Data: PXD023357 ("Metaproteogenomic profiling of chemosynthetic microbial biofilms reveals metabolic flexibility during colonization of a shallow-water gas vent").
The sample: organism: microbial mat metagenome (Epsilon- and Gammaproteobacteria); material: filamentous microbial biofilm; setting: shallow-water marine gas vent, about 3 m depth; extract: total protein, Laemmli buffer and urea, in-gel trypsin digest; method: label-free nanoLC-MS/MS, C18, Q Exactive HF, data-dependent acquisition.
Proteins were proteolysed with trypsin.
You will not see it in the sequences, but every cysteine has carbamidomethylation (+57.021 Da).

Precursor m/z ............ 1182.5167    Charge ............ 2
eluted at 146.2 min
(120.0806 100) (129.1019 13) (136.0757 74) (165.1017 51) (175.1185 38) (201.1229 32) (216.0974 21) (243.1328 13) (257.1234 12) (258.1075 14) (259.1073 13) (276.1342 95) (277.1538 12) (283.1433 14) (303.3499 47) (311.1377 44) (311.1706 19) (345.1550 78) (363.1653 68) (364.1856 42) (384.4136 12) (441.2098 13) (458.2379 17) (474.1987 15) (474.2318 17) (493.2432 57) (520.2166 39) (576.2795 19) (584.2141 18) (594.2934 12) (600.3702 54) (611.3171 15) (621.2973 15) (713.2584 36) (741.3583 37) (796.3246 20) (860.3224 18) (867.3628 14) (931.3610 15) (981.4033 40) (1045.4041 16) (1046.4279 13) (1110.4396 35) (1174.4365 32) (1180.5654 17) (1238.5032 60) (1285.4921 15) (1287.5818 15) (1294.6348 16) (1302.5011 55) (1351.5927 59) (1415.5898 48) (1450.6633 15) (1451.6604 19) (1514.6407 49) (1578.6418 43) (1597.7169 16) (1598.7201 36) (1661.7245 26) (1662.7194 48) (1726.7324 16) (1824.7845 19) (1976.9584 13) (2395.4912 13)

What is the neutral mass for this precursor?
First m/z − 1.00728, then × 2: 2363.019 Da.

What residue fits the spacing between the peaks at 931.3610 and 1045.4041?
Taking the difference yields 114.0431, in agreement with asparagine (N), residue mass 114.0429.

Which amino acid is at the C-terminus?
Arginine, symbol R.

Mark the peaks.
y1 +R at 175.1185, y4 +M(ox)M(ox)D at 584.2141, y5 +E at 713.2584, y6 +F at 860.3224, y7 +A at 931.3610, y8 +N at 1045.4041, y9 +E at 1174.4365, y10 +Q at 1302.5011, y11 +L at 1415.5898, y12 +Y at 1578.6418, b2 +FQ at 276.1342, b3 +S at 363.1653, y4-CH4SO at 520.2166, y6-CH4SO at 796.3246, y7-CH4SO at 867.3628, y8-CH4SO at 981.4033, y10-CH4SO at 1238.5032, y10-NH3 at 1285.4921, y11-CH4SO at 1351.5927, y13-CH4SO at 1661.7245, y14-CH4SO at 1824.7845, b2-NH3 at 259.1073, b3-H2O at 345.1550, b4-H2O at 458.2379, b5-H2O at 621.2973, internal-SL at 201.1229, internal-QS at 216.0974, internal-QE at 258.1075, internal-LY at 277.1538, internal-YF-CO at 283.1433, internal-YF at 311.1377, internal-SLY at 364.1856, internal-YFY at 474.1987, imm F at 120.0806, imm Y at 136.0757, y13-CH4SO 13C at 1662.7194

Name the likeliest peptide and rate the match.
FQSLYFYLQENAFEM(ox)M(ox)DR - confident

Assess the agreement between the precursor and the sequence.
-2.1 ppm, based on a calculated m/z of 1182.5192.

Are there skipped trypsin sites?
No, none.

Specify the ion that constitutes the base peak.
mz=120.0806; ion=imm F; description=the immonium ion of phenylalanine

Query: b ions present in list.
b2 and b3.